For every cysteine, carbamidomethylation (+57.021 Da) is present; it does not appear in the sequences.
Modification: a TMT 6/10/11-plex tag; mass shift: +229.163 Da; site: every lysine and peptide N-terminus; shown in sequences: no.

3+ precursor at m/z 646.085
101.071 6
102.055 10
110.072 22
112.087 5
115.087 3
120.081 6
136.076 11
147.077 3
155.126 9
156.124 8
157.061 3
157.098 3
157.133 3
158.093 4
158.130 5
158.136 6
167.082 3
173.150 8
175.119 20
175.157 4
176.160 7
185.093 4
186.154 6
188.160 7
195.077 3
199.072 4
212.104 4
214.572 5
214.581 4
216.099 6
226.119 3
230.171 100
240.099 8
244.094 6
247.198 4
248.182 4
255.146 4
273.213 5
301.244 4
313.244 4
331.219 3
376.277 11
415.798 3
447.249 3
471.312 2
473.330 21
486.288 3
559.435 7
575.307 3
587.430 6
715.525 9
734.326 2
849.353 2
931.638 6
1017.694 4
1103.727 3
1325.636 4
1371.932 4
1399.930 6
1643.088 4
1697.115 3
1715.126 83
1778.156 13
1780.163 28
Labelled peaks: whole tag 230.17; y1 376.28; y3^2 415.80; y2 473.33; a1 559.44; b1 587.43; y4 931.64; y6 1103.73; b7-CH4SO 1399.93
Rank 1: KM(ox)VATTKPK
Match probability: 0.90
Other candidates: none
Monoisotopic mass: 1935.2362 Da
Protein: Nucleolar and coiled-body phosphoprotein 1 (NOLC1, Q14978)
Residues: 440-448
Neutral mass: 1935.233 Da
Order taken from the database: M2-V3, A4-T5

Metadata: Sample source (organism): Homo sapiens. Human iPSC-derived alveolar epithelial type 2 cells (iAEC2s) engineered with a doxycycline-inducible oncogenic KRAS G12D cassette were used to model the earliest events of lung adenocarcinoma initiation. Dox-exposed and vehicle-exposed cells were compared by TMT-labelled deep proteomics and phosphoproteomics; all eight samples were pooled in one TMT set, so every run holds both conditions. Conditions of this sample: strain: iPSC line with NKX2-1 GFP and SFTPC tdTomato reporters; material: iPSC-derived alveolar epithelial type 2 cells; genotype: doxycycline-inducible KRAS G12D in AAVS1; extract: whole proteome; tmt mix: doxycycline vs vehicle. Enzyme used for proteolysis: trypsin. The mass spectrometer used for acquisition was Q Exactive HF-X. These are deconvoluted peaks, so an ion of higher charge, the precursor included, can appear at its 1+ m/z.